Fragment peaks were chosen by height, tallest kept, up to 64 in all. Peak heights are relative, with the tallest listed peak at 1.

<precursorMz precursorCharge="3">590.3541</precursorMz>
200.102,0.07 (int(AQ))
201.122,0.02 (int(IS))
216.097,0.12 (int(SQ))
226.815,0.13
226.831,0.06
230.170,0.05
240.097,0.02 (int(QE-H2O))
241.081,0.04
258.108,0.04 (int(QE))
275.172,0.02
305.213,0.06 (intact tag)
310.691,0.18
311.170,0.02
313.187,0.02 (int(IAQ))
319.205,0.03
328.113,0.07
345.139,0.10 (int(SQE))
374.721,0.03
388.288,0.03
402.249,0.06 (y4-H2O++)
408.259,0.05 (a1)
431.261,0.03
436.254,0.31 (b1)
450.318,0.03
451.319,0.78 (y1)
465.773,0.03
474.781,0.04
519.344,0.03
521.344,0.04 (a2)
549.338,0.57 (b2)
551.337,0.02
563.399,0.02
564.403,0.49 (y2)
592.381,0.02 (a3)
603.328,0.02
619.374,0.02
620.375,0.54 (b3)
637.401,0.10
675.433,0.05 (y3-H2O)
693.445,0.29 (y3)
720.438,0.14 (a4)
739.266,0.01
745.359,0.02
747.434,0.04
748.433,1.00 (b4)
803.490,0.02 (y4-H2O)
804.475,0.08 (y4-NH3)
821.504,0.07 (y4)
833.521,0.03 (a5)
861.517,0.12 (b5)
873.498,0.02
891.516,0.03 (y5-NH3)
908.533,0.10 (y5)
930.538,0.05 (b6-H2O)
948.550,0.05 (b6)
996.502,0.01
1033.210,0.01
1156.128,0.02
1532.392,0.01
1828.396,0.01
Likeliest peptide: (+304.21)-MIAQISQELK(+304.21) (prob. 0.99)
Precursor mass error: -0.5 ppm; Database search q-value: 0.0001; Protein's organism: Bdellovibrio bacteriovorus; Neutral mass: 1768.040 Da; Stretches of unproven order: none

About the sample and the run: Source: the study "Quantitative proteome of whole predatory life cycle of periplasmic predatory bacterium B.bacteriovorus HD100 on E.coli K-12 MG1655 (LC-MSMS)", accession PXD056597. The origin of the sample is Bdellovibrio bacteriovorus HD100. Proteins were cut into peptides with trypsin. The spectra were recorded on Orbitrap Fusion Lumos.